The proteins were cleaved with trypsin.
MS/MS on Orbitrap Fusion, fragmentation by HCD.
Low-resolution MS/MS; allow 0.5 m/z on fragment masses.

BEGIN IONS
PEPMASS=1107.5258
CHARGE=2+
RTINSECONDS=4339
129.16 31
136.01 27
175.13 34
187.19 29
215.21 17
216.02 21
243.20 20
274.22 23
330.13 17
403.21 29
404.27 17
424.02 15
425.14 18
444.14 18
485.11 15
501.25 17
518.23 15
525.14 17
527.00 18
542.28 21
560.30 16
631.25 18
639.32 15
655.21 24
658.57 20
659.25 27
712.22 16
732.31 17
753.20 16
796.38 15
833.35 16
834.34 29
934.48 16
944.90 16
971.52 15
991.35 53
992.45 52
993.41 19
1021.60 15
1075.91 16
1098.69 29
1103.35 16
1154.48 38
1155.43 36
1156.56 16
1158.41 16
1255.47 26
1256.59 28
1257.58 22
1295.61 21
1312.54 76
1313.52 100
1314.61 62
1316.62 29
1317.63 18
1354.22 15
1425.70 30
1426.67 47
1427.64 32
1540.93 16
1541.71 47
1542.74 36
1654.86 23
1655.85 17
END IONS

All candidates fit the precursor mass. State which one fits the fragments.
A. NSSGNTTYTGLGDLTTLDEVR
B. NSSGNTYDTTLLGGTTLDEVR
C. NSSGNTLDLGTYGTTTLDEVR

C
Matched b and y ions stand at 8 for A, 9 for B and 14 for C.

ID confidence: firm, 99%
Annotated peaks: 136.01 -> imm(Y), 175.13 -> y1, 274.22 -> y2, 403.21 -> y3, 501.25 -> y4-17, 518.23 -> y4, 631.25 -> y5, 732.31 -> y6, 833.35 -> y7, 934.48 -> y8, 991.35 -> y9, 1098.69 -> p-18^2, 1154.48 -> y10, 1255.47 -> y11, 1295.61 -> y12-17, 1312.54 -> y12, 1425.70 -> y13, 1540.93 -> y14